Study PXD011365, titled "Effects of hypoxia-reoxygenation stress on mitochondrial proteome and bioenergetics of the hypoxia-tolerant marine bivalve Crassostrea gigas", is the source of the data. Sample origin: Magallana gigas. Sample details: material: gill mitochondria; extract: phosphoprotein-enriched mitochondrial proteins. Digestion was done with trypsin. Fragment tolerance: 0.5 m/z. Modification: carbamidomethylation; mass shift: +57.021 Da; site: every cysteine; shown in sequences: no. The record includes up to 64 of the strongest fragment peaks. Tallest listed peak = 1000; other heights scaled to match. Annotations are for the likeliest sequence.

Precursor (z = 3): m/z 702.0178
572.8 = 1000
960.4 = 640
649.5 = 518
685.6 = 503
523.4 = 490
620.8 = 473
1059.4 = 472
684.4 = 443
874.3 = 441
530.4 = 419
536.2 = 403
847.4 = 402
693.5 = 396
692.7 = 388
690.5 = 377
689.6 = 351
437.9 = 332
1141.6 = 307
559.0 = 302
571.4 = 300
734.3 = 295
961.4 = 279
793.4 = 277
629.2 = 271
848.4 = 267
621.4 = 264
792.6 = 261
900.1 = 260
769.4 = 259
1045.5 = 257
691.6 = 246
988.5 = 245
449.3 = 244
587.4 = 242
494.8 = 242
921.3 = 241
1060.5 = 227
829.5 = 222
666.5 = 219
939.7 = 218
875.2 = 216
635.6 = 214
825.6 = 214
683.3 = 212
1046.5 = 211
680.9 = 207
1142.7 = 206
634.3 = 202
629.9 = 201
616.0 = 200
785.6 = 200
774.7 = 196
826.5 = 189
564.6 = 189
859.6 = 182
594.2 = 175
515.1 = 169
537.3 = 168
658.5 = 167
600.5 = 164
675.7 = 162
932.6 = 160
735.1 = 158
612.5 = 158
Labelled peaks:
449.3	y4
536.2	y5 +S
649.5	y6 +L
874.3	y9 +PAG
437.9	y9^2
988.5	y11 +GG
494.8	y11^2
1045.5	y12 +G
523.4	y12^2
572.8	y13^2 +V
793.4	y17^2
734.3	b7
847.4	b8 +L
960.4	b9 +I
1059.4	b10 +V
559.0	b11^2 +G
587.4	b12^2 +G
616.0	b13^2 +G
537.3	y5+i
735.1	b7+i
848.4	b8+i
875.2	y9+i
961.4	b9+i
1046.5	y12+i
1060.5	b10+i
First choice: FGDEADVLIVGGGPAGLSAACK
Est. probability: 99%
Alternative assignments: none
Mods: only the fixed ones | Formula: C91H146N24O31S | Calculated mass: 2103.0307 Da | Bond coverage: 11 of 21 | Neutral mass: 2103.032 Da